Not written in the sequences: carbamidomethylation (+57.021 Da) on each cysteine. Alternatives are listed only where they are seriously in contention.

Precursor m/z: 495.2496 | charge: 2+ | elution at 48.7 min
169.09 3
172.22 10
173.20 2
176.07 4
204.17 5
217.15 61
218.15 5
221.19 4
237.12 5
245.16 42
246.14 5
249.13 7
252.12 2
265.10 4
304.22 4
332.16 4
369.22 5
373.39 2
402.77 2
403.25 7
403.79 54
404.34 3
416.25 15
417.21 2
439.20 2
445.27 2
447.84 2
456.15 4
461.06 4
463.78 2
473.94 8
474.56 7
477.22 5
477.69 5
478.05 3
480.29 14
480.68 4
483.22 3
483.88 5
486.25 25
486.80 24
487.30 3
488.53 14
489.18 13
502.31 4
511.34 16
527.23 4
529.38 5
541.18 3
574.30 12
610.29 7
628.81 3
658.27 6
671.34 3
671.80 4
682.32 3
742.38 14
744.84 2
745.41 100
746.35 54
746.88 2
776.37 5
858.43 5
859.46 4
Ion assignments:
- 204.17: y2
- 217.15: a2
- 245.16: b2
- 304.22: a3
- 332.16: b3
- 416.25: y4
- 417.21: y4 isotope
- 486.25: parent-H2O^2+
- 511.34: y5-H2O
- 529.38: y5
- 574.30: b5
- 658.27: y6
- 671.34: b6
- 745.41: y7
- 746.35: y7 isotope
- 858.43: y8
Top hit: MISELPDGK
Match confidence: almost certain, 99%
Mods: none
Precursor error: -5.3 ppm
Explained intensity: 54%
Bonds covered: 7 of 8
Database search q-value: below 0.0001

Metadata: Sample organism: Prymnesium parvum. The proteins were cleaved with trypsin. The peptide ions were fragmented by CID; the mass spectrometer was Orbitrap Fusion. The fragment scans are low resolution (about ±0.5 m/z).